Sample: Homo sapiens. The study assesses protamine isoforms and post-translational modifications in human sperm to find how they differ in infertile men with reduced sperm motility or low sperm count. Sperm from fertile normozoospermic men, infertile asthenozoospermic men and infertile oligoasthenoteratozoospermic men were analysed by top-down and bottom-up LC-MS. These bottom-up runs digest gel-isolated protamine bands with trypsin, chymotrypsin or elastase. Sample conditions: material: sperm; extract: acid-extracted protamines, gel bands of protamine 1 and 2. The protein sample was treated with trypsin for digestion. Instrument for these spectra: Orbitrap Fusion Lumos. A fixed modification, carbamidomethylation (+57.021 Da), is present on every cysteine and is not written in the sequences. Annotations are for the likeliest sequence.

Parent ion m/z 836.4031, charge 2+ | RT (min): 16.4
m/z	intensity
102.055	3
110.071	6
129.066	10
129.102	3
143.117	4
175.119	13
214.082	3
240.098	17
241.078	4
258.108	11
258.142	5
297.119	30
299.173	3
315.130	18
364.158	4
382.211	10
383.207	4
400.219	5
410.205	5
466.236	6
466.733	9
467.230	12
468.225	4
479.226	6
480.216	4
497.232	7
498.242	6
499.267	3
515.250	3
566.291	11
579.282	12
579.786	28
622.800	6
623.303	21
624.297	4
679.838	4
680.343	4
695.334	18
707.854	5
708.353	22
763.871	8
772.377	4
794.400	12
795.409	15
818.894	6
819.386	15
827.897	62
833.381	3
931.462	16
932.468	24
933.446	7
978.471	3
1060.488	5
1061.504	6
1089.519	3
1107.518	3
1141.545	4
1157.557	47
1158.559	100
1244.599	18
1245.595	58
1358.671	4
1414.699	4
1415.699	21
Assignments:
| m/z | ion |
|---|---|
| 175.12 | y1+ |
| 467.23 | y3+ |
| 566.29 | y4+ |
| 695.33 | y5+ |
| 794.40 | y6+ |
| 931.46 | y7+ |
| 466.24 | y7++ |
| 1157.56 | y9+ |
| 579.28 | y9++ |
| 1244.60 | y10+ |
| 622.80 | y10++ |
| 1414.70 | y12+ |
| 707.85 | y12++ |
| 258.11 | b2+ |
| 315.13 | b3+ |
| 515.25 | b5+ |
| 240.10 | b2-H2O+ |
| 241.08 | b2-NH3+ |
| 297.12 | b3-H2O+ |
| 410.21 | b4-H2O+ |
| 497.23 | b5-H2O+ |
| 102.06 | a1+ |
| 827.90 | precursor-NH3++ |
| 299.17 | int. QGL |
| 110.07 | Imm-H |
Leading candidate: EQGLSPEHVEVYER
Confidence: 99%
Elemental formula: C72H110N20O26; Precursor mass error: +1.0 ppm; Share of listed intensity explained: 44%; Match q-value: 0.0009; Protein: Protamine-2 (PRM2, P04554); Cleavage: one end was not made by the enzyme